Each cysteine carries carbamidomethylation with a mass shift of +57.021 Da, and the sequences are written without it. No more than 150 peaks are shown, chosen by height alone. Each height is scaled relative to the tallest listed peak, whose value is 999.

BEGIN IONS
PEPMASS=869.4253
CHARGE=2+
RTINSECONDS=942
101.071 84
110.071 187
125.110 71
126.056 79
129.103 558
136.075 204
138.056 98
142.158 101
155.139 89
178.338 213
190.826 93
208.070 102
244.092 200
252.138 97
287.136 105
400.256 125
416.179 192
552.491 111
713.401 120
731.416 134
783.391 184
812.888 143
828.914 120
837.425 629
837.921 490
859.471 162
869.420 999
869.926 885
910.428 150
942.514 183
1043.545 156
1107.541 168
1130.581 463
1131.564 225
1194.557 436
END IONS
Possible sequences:
  TANEKSTM(ox)QELNSRL: 99%
Chemical formula: C69H120N22O28S
Monoisotopic mass: 1736.8363 Da
Precursor mass error: -0.2 ppm
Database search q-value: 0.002
Protein's organism: Homo sapiens
Order taken from the database: T1-A2, T7-M8, E10-L15
Fragment ions: {"731.416": "y6", "859.471": "y7", "1107.541": "y9", "1194.557": "y10", "783.391": "y13^2+", "287.136": "b3", "416.179": "b4", "713.401": "y6-H2O", "1043.545": "y9-CH4SO", "1130.581": "y10-CH4SO", "837.425": "parent-CH4SO^2+", "101.071": "imm(Q)", "837.921": "parent-CH4SO^2+ 13C"}

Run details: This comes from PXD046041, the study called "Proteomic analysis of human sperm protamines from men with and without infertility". Sampled organism(s): Homo sapiens. Digest: chymotrypsin. Instrument of acquisition: Orbitrap Fusion Lumos.